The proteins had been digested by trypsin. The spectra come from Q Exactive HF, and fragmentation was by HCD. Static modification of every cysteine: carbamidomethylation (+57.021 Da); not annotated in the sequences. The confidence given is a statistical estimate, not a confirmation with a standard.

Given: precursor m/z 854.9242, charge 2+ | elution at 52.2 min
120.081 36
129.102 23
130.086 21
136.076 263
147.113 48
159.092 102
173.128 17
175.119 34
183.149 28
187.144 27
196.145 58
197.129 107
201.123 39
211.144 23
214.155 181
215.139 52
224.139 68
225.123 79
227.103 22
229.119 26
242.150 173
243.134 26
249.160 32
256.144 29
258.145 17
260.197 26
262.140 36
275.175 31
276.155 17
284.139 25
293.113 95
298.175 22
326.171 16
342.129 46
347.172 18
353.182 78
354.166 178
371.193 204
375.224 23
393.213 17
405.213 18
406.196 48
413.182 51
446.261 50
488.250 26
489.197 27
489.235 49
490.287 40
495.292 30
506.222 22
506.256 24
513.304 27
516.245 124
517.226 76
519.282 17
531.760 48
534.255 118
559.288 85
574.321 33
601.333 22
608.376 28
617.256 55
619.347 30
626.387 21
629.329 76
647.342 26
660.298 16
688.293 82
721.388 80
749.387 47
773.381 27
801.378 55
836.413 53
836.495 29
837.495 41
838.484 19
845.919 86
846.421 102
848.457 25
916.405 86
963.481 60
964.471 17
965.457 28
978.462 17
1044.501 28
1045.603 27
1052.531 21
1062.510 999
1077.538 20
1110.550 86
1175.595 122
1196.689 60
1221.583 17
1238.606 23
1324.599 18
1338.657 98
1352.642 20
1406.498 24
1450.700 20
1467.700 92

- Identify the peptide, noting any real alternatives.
  QLEYIPEDFQALDK (99%)

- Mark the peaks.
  {"120.081": "immonium F", "129.102": "y1-H2O", "130.086": "y1-NH3", "136.076": "immonium Y", "147.113": "y1", "183.149": "internal-IP-CO", "201.123": "internal-LD-CO", "211.144": "internal-IP", "214.155": "a2", "215.139": "internal-LE-CO", "224.139": "b2-H2O", "225.123": "b2-NH3", "227.103": "internal-PE", "229.119": "internal-LD", "242.150": "b2", "243.134": "internal-LE", "262.140": "y2", "293.113": "internal-EY", "342.129": "internal-PED", "347.172": "internal-FQA", "353.182": "b3-H2O", "354.166": "b3-NH3", "371.193": "b3", "375.224": "y3", "406.196": "internal-LEY", "446.261": "y4", "489.197": "internal-PEDF", "516.245": "b4-H2O", "517.226": "b4-NH3", "519.282": "internal-LEYI", "531.760": "y9^2", "534.255": "b4", "574.321": "y5", "617.256": "internal-PEDFQ", "619.347": "a5", "629.329": "b5-H2O", "647.342": "b5", "688.293": "internal-PEDFQA", "721.388": "y6", "836.413": "y7", "845.919": "prec-H2O^2", "846.421": "prec-H2O^2 iso1", "965.457": "y8", "1044.501": "y9-H2O", "1062.510": "y9", "1175.595": "y10", "1338.657": "y11", "1467.700": "y12"}